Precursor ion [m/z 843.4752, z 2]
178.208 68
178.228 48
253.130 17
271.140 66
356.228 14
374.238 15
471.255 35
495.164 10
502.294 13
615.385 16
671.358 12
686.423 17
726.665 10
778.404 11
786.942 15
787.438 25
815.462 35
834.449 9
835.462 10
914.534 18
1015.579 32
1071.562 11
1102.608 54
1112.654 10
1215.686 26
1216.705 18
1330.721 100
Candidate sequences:
* IK[+114.0429]DLSTVEALQNLK, probability 0.99
Mods: a diglycine remnant of ubiquitin on K2; Molecular formula: C73H128N20O25; Theoretical neutral mass: 1684.9359 Da; Error: -0.1 ppm; Share of listed intensity explained: 59%; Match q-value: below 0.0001; Observed mass: 1684.936 Da; Residues whose order the peaks leave open: N12-K14
Interpreted peaks: b2 = 356.228; y3 = 374.238; b3 = 471.255; y4 = 502.294; y5 = 615.385; y6 = 686.423; y13²⁺ = 786.942; y13²⁺+i = 787.438; y7 = 815.462; y8 = 914.534; y9 = 1015.579; b9 = 1071.562; y10 = 1102.608; y11 = 1215.686; y12 = 1330.721

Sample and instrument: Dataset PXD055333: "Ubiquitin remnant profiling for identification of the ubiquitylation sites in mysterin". The sample comes from Homo sapiens. Conditions of this sample: strain: HEK293T; material: cells; genotype: mysterin ATPase mutant (K2426A/K2775A) overexpression; extract: K-ε-GG ubiquitin remnant peptide enrichment. Protease for the digest: trypsin. Tandem mass spectra were obtained on Orbitrap Fusion Lumos by means of HCD fragmentation.